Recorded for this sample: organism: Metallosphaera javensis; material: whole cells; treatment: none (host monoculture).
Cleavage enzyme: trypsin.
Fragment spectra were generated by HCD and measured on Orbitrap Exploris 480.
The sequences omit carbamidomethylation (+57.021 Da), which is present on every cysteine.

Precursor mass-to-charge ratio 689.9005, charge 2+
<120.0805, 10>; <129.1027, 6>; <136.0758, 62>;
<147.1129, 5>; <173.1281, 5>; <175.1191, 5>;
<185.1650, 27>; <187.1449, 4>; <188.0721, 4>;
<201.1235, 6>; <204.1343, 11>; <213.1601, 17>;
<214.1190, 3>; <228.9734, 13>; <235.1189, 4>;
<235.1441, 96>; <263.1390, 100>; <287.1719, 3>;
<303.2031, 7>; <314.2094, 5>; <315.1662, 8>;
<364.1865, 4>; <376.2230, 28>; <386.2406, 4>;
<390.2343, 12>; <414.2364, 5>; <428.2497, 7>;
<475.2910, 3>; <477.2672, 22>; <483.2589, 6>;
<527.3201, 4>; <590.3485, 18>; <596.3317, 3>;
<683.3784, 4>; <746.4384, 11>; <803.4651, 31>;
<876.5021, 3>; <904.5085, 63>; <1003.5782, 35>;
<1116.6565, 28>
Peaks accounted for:
ion	m/z
y(1) +K	147.1129
y(2) +G	204.1343
y(3) +V	303.2031
y(4) +S	390.2343
y(5) +S	477.2672
y(6) +L	590.3485
y(8) +GV	746.4384
y(9) +G	803.4651
y(10) +T	904.5085
y(11) +V	1003.5782
y(12) +I	1116.6565
b(2) +YV	263.1390
b(3) +I	376.2230
b(4) +V	475.2910
y(1)-H2O	129.1027
a(2)	235.1441
internal VT-CO	173.1281
internal VI-CO	185.1650
internal VT	201.1235
internal VI	213.1601
internal GGV	214.1190
internal IVT	314.2094
internal VTGG	315.1662
immonium Y	136.0758
Likeliest peptide: YVIVTGGVLSSVGK
Est. probability: 50%
Runners-up: YIVVTGGVLSSVGK (prob. 25%)
The peaks leave doubt about the order of one residue pair.
Measured neutral mass: 1377.786 Da